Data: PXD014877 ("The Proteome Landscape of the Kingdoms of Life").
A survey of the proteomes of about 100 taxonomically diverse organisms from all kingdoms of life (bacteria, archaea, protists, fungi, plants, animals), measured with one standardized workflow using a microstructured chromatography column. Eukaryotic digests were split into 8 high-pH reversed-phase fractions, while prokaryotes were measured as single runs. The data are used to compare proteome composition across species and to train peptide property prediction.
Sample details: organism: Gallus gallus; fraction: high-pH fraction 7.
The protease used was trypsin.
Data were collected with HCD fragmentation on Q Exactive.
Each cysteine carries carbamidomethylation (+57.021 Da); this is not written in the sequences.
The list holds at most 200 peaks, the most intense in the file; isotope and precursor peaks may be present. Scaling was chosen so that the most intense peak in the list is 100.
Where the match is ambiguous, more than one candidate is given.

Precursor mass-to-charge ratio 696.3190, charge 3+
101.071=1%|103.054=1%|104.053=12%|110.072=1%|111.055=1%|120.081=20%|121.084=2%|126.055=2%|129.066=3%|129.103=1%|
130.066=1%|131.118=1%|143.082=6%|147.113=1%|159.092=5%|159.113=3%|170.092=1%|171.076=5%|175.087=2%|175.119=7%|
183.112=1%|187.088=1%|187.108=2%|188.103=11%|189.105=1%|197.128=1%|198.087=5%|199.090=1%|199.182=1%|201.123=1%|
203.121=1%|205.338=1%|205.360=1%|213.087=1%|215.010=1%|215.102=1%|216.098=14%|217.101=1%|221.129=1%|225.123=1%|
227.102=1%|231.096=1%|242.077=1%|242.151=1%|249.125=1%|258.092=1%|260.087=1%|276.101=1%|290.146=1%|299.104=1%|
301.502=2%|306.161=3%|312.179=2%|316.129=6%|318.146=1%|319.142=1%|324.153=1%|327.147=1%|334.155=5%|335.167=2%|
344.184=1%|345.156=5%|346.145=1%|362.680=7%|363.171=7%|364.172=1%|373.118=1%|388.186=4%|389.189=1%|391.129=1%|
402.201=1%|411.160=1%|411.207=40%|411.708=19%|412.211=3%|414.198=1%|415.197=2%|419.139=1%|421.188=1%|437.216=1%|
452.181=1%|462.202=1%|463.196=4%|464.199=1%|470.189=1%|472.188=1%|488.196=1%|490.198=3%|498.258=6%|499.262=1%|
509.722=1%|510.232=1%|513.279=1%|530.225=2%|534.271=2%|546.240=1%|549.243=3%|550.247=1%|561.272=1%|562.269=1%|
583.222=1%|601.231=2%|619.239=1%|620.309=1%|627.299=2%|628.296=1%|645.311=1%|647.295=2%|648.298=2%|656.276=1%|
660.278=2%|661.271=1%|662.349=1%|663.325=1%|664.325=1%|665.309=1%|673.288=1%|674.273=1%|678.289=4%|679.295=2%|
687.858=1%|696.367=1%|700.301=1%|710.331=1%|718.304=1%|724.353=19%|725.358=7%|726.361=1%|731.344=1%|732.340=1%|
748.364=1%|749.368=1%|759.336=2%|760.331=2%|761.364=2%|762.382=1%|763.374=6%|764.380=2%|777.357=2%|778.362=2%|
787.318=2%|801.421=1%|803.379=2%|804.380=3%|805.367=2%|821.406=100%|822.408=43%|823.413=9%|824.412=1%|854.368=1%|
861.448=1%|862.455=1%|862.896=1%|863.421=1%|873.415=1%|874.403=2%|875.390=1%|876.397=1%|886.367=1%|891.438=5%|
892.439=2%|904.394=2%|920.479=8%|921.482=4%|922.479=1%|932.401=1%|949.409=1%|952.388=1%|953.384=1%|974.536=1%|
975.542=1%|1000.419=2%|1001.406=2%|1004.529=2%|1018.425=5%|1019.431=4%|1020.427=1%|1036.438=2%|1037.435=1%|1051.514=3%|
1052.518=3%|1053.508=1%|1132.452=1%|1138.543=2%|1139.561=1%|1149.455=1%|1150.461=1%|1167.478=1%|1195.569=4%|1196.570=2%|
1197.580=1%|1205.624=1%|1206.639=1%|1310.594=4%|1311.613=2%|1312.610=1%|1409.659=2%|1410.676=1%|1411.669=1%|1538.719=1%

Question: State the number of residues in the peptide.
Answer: 17 residues long.

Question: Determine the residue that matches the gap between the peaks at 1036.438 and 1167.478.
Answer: They sit 131.040 apart, and that matches methionine (M) (residue mass 131.040).

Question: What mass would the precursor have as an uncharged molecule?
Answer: That works out to 2085.935 Da: (m/z − 1.00728) × 3.

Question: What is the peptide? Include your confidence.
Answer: NTFWEVDGSMVPPEWHR
Match confidence: almost certain

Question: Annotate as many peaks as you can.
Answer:
Imm-M 104.053
Imm-H 110.072
Imm-F 120.081
Imm-F iso1 121.084
Imm-W 159.092
y1 175.119
int VD-CO 187.108
a2 188.103
a2 iso1 189.105
int VP 197.128
b2-H2O 198.087
b2-H2O iso1 199.090
int VD 215.102
b2 216.098
b2 iso1 217.101
int TF-CO 221.129
int PE 227.102
int DGS-H2O 242.077
int TF 249.125
int GSM-H2O 258.092
int DGS 260.087
int GSM 276.101
int FW-CO 306.161
y2 312.179
int WE 316.129
int SMV 318.146
int PPE 324.153
int FW 334.155
b3-H2O 345.156
y5++ 362.680
b3 363.171
b3 iso1 364.172
int DGSM 391.129
y6-H2O++ 402.201
y6++ 411.207
y6++ iso1 411.708
y6++ iso2 412.211
int WEV 415.197
int FWE 463.196
int FWE iso1 464.199
y3 498.258
y3 iso1 499.262
int PPEW 510.232
int WEVD 530.225
b4 549.243
b4 iso1 550.247
int FWEV 562.269
y4 627.299
int PPEWH 647.295
int PPEWH iso1 648.298
b5-H2O 660.278
b5 678.289
b5 iso1 679.295
y5 724.353
y5 iso1 725.358
y5 iso2 726.361
b6 777.357
b6 iso1 778.362
y6-NH3 804.380
y6 821.406
y6 iso1 822.408
y6 iso2 823.413
y6 iso3 824.412
y14++ 862.896
y7 920.479
y7 iso1 921.482
y7 iso2 922.479
b8 949.409
b9-H2O 1018.425
b9-H2O iso1 1019.431
b9-H2O iso2 1020.427
b9 1036.438
b9 iso1 1037.435
y8 1051.514
y8 iso1 1052.518
y9 1138.543
b10 1167.478
y10 1195.569
y10 iso1 1196.570
y10 iso2 1197.580
y11 1310.594
y12 1409.659
y13 1538.719

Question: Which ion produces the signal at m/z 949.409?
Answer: The m/z 949.409 peak is b8, meaning the first 8 residues (NTFWEVDG), charge 1+.

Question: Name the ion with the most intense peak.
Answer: Peak m/z 821.406 -> y6: the last 6 residues (PPEWHR), charge 1+.